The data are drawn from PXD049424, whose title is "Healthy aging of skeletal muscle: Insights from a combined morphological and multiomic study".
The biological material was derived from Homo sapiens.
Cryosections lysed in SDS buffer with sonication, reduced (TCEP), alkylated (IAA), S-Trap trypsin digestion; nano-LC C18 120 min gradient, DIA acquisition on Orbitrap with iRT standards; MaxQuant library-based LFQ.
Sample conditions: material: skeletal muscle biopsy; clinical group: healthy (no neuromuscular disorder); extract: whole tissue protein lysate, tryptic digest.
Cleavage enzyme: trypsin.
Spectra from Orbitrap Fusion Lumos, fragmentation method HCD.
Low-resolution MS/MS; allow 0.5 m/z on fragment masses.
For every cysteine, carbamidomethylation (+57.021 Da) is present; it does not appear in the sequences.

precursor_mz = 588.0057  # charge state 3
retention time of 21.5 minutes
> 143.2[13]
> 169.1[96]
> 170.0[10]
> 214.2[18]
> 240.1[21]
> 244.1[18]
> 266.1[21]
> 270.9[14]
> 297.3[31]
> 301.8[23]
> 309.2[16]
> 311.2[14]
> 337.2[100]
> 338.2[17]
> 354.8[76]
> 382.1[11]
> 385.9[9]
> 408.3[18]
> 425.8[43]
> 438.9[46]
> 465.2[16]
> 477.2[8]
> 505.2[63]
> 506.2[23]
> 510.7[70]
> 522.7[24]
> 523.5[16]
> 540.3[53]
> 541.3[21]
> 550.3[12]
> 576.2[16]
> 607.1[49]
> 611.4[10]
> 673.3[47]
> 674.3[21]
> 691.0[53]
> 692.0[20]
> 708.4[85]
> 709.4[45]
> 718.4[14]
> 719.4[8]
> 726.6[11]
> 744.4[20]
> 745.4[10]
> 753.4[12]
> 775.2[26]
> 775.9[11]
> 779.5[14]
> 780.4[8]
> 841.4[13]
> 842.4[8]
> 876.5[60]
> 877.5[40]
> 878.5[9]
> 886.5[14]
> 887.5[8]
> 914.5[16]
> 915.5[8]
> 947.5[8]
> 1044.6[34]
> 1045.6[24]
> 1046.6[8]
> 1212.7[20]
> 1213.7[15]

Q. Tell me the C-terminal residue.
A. Lysine, K.

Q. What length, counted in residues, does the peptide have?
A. It has 20 residues.

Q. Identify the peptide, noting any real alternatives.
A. AAAPAPAPAPAPAPAPAKPK - confident, 99%

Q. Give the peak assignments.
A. y7 at 708.4, y7^2 at 354.8, y9 at 876.5, y5 at 540.3, y15^2 at 691.0, y13^2 at 607.1, y9^2 at 438.9, y7 iso1 at 709.4, y9 iso1 at 877.5, y11 at 1044.6, y17^2 at 775.2, y11 iso1 at 1045.6, y11^2 at 522.7, y5 iso1 at 541.3, y13 at 1212.7, b10^2 at 408.3, b3 at 214.2, y2 at 244.1, b14^2 at 576.2, y13 iso1 at 1213.7, b9 at 718.4, y8 at 779.5, b4 at 311.2, b11 at 886.5, y5^2 at 270.9, b2 at 143.2, b7 at 550.3, y16^2 at 726.6, b5 at 382.1, y6 at 611.4, y10 at 947.5, b11 iso1 at 887.5, b9 iso1 at 719.4, y8 iso1 at 780.4

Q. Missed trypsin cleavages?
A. None.